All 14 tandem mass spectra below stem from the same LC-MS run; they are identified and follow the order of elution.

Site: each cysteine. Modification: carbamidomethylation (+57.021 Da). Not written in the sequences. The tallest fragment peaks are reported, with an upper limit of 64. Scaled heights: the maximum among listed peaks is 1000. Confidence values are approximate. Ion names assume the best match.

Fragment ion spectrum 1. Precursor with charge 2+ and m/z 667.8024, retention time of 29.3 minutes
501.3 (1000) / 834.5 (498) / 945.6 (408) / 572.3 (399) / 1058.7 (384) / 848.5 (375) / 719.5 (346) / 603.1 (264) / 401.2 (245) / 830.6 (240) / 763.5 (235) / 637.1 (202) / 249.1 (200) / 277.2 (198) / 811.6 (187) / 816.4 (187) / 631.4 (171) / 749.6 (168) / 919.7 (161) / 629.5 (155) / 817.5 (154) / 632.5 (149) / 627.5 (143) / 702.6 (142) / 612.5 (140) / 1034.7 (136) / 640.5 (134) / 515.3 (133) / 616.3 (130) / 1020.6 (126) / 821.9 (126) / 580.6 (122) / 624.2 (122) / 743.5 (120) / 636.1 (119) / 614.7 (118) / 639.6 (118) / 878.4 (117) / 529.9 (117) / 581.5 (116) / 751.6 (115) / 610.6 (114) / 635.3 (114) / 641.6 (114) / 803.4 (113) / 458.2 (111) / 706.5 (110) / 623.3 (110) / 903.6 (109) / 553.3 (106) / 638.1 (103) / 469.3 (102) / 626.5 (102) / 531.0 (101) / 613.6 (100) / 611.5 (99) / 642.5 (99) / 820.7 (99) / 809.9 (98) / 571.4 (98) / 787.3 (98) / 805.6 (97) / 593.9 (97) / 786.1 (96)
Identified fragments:
b5-H2O 469.3
y5 501.3
y6 572.3
b6 616.3
y12(2+) 639.6
y7 719.5
b7 763.5
b8-H2O 816.4
b8 834.5
y8 848.5
y10 1020.6
Candidate peptides: {"GQETAEFAPGDGR": "99%"}
Bond coverage: 6 of 12

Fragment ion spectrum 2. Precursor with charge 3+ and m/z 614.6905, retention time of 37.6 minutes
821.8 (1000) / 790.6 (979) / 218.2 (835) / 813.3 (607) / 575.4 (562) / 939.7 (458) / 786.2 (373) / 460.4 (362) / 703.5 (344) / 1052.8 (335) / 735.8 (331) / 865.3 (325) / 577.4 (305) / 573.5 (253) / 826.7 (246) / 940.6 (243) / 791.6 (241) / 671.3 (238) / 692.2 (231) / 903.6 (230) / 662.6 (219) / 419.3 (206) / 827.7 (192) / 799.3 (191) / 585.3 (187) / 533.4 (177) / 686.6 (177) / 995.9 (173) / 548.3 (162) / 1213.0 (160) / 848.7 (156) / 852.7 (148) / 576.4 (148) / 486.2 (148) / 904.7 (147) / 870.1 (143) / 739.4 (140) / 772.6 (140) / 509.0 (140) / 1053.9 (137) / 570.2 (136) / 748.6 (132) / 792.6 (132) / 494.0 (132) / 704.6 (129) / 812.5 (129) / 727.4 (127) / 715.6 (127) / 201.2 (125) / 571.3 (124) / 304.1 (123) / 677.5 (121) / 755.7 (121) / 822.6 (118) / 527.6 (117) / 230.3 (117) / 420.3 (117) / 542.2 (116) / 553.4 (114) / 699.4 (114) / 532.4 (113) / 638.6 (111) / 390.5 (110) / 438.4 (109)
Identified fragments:
b2 201.2
y2 218.2
y4 460.4
y9(2+) 509.0
y15(3+) 548.3
y5 575.4
y5 iso1 576.4
y16(3+) 577.4
y12(2+) 671.3
b13(2+) 692.2
y6 703.5
y6 iso1 704.6
y13(2+) 735.8
b14(2+) 748.6
y14(2+) 786.2
y7 790.6
y7 iso1 791.6
b15(2+) 813.3
y15(2+) 821.8
b8 826.7
b16(2+) 848.7
y16(2+) 865.3
y8 903.6
y8 iso1 904.7
b9 939.7
b9 iso1 940.6
b10 1052.8
b10 iso1 1053.9
Candidate peptides: {"LSATEKPVLLSKDIEAK": "99%"}
Bond coverage: 14 of 16

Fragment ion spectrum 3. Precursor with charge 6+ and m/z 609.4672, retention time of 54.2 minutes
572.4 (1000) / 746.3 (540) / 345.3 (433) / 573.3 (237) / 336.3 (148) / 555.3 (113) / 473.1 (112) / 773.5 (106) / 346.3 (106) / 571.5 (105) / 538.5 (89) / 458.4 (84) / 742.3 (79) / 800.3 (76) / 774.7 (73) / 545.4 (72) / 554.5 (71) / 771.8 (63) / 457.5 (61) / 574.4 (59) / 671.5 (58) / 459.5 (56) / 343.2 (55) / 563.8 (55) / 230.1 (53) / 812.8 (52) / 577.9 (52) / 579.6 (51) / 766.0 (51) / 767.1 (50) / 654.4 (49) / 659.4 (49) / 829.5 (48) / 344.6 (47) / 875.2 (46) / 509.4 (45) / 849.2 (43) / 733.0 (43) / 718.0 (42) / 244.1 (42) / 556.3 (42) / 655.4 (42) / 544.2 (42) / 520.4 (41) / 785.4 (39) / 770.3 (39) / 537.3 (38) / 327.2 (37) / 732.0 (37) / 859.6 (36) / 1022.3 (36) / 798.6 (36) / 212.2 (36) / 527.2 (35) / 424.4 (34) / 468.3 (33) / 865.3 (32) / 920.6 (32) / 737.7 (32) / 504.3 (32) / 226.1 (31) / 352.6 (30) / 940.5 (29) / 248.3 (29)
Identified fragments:
b2-H2O 212.2
b2 230.1
y2 248.3
b6(2+) 336.3
y3 345.3
y4 458.4
b4 473.1
b5-NH3 or y5-NH3 555.3
b5 or y5 572.4
y6 659.4
b6 671.5
y7 773.5
b7 785.4
Candidate peptides: {"DNENVVNEYSSHLEKHQLYIHETVNSNIPTK": "90%"}
Bond coverage: 9 of 30

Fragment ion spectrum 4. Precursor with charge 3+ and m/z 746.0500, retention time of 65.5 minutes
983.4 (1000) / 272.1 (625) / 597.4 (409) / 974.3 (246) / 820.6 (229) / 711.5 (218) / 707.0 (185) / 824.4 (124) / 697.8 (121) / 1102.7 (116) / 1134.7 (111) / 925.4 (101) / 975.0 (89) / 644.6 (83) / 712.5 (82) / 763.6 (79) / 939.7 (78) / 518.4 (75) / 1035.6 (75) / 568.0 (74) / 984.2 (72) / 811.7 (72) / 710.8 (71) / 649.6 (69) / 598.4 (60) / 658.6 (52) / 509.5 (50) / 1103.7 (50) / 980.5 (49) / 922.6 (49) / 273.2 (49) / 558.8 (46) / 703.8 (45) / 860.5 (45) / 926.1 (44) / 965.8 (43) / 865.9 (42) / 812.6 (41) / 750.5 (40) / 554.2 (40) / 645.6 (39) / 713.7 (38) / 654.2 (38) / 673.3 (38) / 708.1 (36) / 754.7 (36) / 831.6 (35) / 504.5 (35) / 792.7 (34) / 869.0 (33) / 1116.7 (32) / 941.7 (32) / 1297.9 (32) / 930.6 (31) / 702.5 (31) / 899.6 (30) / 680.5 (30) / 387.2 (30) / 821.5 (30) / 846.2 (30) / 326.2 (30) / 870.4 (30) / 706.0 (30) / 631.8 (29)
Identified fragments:
y2 272.1
b9(2+) 518.4
b10(2+) 568.0
y5 597.4
y5 iso1 598.4
b12(2+) 707.0
y6 711.5
y6 iso1 712.5
b13(2+) 763.6
b14(2+) 820.6
y7 824.4
b15(2+) 869.0
b16(2+) 925.4
y8 939.7
b17-H2O(2+) 974.3
b17(2+) 983.4
b9 1035.6
y9 1102.7
y9 iso1 1103.7
b10 1134.7
Candidate peptides: {"EGALHREEIVYDLNPLDPR": "99%"}
Bond coverage: 9 of 18

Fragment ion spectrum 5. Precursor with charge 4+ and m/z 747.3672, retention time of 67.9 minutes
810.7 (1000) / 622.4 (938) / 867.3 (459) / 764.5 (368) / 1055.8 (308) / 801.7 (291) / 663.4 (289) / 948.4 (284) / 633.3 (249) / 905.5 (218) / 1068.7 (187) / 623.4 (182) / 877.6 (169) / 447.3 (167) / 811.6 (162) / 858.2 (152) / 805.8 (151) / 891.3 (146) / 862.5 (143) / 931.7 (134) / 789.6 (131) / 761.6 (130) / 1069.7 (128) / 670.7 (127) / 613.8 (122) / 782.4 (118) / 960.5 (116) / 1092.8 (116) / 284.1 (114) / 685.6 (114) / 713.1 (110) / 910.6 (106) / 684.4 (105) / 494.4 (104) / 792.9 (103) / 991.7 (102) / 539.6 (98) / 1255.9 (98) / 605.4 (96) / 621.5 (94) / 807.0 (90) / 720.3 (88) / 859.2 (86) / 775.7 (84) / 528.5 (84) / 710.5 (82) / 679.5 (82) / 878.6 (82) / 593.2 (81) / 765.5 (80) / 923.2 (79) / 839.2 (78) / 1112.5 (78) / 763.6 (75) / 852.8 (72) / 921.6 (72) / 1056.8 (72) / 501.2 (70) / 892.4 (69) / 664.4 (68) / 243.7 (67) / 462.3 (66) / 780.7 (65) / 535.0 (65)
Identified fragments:
b5-NH3 605.4
b5 622.4
b5 iso1 623.4
y6 663.4
y6 iso1 664.4
b11(2+) 684.4
b12(2+) 713.1
y7 764.5
y7 iso1 765.5
y15-H2O(2+) 801.7
y15(2+) 810.7
y16-H2O(2+) 858.2
y16(2+) 867.3
y8 877.6
y8 iso1 878.6
b8 905.5
b16(2+) 948.4
b17(2+) 991.7
b18(2+) 1055.8
b9 1068.7
b9 iso1 1069.7
Candidate peptides: {"KYCGIPGEYWLGNDKISQLTNM(ox)GPTK": "99%"}
Bond coverage: 11 of 25

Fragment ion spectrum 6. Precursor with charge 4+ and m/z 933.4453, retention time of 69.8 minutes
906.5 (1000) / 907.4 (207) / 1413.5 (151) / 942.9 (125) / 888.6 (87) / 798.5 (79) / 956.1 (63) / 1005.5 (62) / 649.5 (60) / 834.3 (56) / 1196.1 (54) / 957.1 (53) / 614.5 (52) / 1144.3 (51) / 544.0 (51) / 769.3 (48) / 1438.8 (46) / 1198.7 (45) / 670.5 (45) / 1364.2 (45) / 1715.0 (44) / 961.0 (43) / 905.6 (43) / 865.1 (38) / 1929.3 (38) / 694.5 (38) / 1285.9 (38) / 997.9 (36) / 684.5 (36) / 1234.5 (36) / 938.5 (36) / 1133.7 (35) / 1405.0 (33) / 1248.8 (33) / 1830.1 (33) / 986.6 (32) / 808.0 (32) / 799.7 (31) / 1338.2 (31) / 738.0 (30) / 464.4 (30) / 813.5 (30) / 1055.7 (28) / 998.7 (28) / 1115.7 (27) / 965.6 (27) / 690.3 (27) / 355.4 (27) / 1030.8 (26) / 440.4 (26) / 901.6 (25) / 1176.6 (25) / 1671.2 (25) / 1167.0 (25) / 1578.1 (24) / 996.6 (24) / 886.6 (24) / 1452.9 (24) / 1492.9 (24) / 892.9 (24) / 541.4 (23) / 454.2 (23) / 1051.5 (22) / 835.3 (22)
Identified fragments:
y4 464.4
y6 694.5
b7-H2O 813.5
b8 888.6
y8 906.5
y8 iso1 907.4
y10-H2O 1115.7
y10 1133.7
b22(2+) 1198.7
y11 1248.8
b26(2+) 1413.5
b16 1830.1
Candidate peptides: {"TLNPEYLGQDGVQREEVPAADLSDQVPDTESETK": "90%"}
Bond coverage: 8 of 33

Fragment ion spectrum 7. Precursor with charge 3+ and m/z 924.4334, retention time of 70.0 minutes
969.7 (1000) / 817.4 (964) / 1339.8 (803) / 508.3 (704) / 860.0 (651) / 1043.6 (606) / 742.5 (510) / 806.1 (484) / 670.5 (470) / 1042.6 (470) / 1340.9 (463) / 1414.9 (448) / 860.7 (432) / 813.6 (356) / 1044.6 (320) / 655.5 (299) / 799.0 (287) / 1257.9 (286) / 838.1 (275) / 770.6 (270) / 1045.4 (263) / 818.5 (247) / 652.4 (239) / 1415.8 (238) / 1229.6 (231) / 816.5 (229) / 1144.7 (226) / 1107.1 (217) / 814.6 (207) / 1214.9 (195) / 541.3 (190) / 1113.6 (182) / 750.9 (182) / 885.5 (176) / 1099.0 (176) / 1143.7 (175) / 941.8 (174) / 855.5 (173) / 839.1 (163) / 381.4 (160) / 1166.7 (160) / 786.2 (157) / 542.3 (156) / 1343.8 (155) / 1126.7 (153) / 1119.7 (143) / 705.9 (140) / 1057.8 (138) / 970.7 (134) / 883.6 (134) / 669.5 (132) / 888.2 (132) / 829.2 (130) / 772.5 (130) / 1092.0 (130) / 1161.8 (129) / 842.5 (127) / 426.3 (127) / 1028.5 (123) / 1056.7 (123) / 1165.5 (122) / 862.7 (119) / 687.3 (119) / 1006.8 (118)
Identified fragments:
b4-H2O 426.3
y4 508.3
b5-H2O 541.3
y5 655.5
y12(2+) 670.5
b6 687.3
y13(2+) 705.9
y6 742.5
y14(2+) 770.6
y15(2+) 806.1
y7 813.6
y7 iso1 814.6
b7-H2O 816.5
b7-NH3 817.4
b7-NH3 iso1 818.5
y16(2+) 855.5
y18(2+) 969.7
b19-H2O(2+) 1006.8
y9 1042.6
y20(2+) 1107.1
y10 1113.6
b10-H2O 1143.7
y23(2+) 1257.9
y12 1339.8
y12 iso1 1340.9
Candidate peptides: {"QEGEDQFVEVAEAPEATQASFPVHR": "99%"}
Bond coverage: 15 of 24

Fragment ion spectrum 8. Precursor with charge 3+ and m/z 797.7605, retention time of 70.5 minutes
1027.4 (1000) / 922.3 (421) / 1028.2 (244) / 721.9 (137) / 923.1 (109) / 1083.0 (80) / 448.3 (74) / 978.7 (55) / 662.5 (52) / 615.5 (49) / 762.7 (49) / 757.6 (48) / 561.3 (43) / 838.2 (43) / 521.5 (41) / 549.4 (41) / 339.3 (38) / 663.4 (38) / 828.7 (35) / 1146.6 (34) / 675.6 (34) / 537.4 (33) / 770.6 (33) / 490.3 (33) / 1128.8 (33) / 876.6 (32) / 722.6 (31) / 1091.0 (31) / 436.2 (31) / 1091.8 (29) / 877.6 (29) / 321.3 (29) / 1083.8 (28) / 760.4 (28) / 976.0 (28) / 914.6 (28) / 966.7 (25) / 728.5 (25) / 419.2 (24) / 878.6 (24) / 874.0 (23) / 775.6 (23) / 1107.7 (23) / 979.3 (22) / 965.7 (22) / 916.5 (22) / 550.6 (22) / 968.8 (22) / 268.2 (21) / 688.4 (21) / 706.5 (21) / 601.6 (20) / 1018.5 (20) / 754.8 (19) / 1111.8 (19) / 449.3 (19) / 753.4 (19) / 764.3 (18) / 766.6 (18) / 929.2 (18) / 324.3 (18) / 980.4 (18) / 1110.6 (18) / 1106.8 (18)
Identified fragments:
b3 339.3
b4-NH3 419.2
b4 436.2
b5 549.4
y11(2+) 675.6
y5-NH3 688.4
y19-H2O(3+) 721.9
y16(2+) 922.3
y17(2+) 978.7
y18(2+) or b19(2+) 1027.4
y19-NH3(2+) 1083.0
y9 1107.7
Candidate peptides: {"LPQPLPAVPEELTEATPNRYR": "90%"}
Bond coverage: 5 of 20

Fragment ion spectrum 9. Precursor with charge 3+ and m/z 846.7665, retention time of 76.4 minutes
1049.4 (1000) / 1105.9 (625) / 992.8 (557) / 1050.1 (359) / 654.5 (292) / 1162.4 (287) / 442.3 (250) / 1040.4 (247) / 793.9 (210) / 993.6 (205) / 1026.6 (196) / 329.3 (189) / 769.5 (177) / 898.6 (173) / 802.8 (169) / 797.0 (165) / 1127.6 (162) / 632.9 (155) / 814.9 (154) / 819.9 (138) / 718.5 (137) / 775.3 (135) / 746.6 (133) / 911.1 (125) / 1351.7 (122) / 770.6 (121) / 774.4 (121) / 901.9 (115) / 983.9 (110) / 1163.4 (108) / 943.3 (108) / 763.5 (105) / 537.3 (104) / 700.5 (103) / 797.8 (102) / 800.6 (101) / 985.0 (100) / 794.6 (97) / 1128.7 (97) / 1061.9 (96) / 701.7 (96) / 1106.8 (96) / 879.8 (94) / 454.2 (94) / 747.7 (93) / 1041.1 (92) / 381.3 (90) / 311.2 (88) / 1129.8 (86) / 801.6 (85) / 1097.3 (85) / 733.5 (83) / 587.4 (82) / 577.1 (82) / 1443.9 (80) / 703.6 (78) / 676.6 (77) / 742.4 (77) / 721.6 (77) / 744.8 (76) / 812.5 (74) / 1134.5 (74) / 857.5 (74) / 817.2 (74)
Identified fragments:
b3-H2O 311.2
b3 329.3
y3 381.3
b4 442.3
y10(2+) 632.9
y5 654.5
y11(2+) 676.6
b6-H2O 700.5
b6 718.5
y6 769.5
y19(3+) 775.3
y13(2+) 797.0
y7 898.6
y15(2+) 911.1
b16(2+) 943.3
y16(2+) 992.8
y8 1026.6
y17(2+) 1049.4
y18(2+) 1105.9
y9 1127.6
y9 iso1 1128.7
y19(2+) 1162.4
y11 1351.7
Candidate peptides: {"NTLIIYLDKISHTQEDCLSFK": "99%"}
Bond coverage: 14 of 20

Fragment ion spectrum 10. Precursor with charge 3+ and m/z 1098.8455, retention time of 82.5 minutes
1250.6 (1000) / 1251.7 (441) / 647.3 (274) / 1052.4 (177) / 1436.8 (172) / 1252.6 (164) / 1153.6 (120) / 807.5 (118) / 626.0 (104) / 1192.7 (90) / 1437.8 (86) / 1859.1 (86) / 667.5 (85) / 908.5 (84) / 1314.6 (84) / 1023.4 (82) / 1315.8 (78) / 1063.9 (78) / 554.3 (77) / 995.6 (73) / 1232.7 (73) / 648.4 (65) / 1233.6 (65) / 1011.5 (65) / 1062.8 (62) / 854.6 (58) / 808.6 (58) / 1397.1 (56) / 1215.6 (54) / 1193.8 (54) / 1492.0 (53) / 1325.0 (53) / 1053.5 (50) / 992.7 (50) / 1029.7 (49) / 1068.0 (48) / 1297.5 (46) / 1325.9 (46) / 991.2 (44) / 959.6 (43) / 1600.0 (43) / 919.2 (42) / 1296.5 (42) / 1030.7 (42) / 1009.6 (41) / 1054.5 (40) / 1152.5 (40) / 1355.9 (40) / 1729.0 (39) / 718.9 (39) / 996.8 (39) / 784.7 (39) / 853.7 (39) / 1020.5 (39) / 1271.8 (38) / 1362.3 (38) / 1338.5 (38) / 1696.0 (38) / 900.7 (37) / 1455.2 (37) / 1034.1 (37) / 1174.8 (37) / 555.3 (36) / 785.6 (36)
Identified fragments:
y11(2+) 626.0
y5 647.3
y5 iso1 648.4
b5 667.5
y6 807.5
y6 iso1 808.6
y7 908.5
b8 992.7
y8 995.6
y8 iso1 996.8
b16(2+) 1023.4
y9 1052.4
y9 iso1 1053.5
y10 1153.6
y11-H2O 1232.7
y11 1250.6
y11 iso1 1251.7
y22(2+) 1314.6
b14 1696.0
b15 1859.1
Candidate peptides: {"IKYVYPLDSSTWIEYWPTGSTCPSCQR": "90%"}
Bond coverage: 11 of 26

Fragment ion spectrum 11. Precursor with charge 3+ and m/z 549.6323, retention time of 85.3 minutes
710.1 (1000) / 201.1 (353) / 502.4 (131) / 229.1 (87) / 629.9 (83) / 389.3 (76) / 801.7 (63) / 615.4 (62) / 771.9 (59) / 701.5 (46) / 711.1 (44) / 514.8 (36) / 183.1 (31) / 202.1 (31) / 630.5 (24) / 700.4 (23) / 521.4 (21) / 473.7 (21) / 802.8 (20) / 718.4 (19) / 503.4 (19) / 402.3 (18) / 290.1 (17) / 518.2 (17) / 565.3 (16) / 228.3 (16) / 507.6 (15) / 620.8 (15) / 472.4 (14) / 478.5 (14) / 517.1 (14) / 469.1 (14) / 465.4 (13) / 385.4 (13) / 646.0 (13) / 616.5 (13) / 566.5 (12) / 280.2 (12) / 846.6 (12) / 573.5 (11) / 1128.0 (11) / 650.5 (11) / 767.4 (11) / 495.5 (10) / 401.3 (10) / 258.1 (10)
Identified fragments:
a2 201.1
b2 229.1
y11(3+) 473.7
y4 502.4
y4 iso1 503.4
y8(2+) 514.8
y5 615.4
y5 iso1 616.5
b10(2+) or y10(2+) 629.9
b6-H2O 700.4
y11(2+) 710.1
y6 801.7
y6 iso1 802.8
Candidate peptides: {"DLCETVKWLILEK": "99%"}
Bond coverage: 5 of 12

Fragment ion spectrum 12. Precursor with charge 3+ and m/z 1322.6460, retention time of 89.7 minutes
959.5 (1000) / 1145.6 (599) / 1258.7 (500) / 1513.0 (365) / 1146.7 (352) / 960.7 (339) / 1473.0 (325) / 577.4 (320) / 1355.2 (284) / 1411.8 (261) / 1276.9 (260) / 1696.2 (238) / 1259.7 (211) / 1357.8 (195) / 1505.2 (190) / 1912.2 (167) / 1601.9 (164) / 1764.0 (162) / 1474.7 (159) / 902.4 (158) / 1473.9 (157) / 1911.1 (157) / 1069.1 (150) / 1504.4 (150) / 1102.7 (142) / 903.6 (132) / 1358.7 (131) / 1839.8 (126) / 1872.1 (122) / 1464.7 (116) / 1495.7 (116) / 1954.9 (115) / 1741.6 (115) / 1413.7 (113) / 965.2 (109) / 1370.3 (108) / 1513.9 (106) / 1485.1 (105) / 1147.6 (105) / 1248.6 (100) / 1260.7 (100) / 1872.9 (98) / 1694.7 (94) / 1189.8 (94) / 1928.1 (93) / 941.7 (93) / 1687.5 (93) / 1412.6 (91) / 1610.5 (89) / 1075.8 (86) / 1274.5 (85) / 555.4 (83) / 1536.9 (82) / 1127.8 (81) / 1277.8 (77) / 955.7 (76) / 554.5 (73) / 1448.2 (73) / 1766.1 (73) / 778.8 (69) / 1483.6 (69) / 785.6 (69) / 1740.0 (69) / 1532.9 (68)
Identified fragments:
a5 555.4
y5 577.4
y8 902.4
y9 959.5
b9 1102.7
y10 1145.6
y10 iso1 1146.7
b10 1189.8
y11 1258.7
y11 iso1 1259.7
b11 1276.9
b11 iso1 1277.8
y12 1357.8
y12 iso1 1358.7
b12 1413.7
y13 1473.0
y13 iso1 1473.9
b26(2+) 1504.4
b13 1513.0
b13 iso1 1513.9
b27(2+) 1532.9
b16-H2O 1740.0
y15 1764.0
y16 1911.1
y16 iso1 1912.2
b18 1928.1
Candidate peptides: {"LLLQDTDRFSSHVSGTLGQFYQDVLWGPLDTADDR": "90%"}
Bond coverage: 15 of 34

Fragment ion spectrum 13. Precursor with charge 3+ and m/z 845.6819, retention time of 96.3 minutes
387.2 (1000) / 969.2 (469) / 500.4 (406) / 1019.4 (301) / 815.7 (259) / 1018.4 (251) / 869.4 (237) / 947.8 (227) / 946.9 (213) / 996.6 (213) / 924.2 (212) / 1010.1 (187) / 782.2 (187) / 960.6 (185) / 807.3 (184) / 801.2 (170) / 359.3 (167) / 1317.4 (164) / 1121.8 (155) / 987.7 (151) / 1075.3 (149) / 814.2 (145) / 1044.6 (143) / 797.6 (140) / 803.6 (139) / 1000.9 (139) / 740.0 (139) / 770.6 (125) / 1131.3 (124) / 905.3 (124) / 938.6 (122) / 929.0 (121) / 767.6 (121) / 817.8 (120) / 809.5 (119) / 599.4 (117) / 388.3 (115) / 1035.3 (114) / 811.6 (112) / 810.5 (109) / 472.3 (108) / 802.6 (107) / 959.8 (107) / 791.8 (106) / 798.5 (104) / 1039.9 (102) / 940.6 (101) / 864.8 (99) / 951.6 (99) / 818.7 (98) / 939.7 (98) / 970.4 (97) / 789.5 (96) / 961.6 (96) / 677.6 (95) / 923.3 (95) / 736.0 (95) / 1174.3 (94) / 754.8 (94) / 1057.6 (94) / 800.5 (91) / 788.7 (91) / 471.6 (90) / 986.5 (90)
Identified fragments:
y6(2+) 387.2
b20(2+) 1000.9
b13 1317.4
Candidate peptides: {"QGAEDADSGNESRSGGEDTHVCEK": "90%"}
Bond coverage: 3 of 23

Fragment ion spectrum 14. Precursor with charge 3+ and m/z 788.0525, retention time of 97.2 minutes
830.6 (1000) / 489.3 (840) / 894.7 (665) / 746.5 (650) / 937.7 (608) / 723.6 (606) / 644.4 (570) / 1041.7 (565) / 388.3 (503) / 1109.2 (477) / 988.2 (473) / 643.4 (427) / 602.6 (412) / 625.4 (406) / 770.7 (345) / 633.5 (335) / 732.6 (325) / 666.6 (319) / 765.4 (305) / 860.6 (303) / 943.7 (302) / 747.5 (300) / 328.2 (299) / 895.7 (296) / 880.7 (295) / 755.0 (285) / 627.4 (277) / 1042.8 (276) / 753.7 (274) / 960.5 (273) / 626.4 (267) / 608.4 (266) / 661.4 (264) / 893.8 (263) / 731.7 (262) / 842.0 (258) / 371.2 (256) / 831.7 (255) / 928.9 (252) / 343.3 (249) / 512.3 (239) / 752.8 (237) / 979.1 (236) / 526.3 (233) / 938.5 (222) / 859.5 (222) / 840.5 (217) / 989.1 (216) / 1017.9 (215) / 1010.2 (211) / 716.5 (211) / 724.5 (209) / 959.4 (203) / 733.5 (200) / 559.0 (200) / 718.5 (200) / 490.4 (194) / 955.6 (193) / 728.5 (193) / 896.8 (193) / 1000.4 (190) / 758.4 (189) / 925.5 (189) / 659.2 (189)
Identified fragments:
b3 328.2
y3-NH3 371.2
y3 388.3
y4 489.3
y4 iso1 490.4
b5-H2O 526.3
y5 602.6
b6 643.4
y11(2+) 659.2
b13(2+) 661.4
y6 765.4
b8-H2O 840.5
y15(2+) 860.6
y7 894.7
y7 iso1 895.7
b17(2+) 937.7
b9 959.4
b18-H2O(2+) 979.1
b18(2+) 988.2
y18(2+) 1017.9
y8 1041.7
y8 iso1 1042.8
Candidate peptides: {"NNVESVSQTSSSTFEYITQLK": "99%"}
Bond coverage: 10 of 20

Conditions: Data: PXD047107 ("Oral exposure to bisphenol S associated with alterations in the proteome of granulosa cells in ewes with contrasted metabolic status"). organism=Ovis aries. The study examines how chronic oral bisphenol S exposure (0 or 50 µg/kg/day) affects the granulosa cell proteome of ewes on restricted or well-fed diets, in a 2x2 design with 4 pooled biological replicates per group. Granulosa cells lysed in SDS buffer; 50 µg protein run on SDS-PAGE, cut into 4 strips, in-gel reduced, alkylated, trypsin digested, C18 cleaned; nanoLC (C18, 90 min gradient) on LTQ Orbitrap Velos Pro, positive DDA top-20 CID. The digesting enzyme was trypsin. For these measurements the instrument was LTQ Orbitrap Velos. Low-resolution MS/MS; allow 0.5 m/z on fragment masses.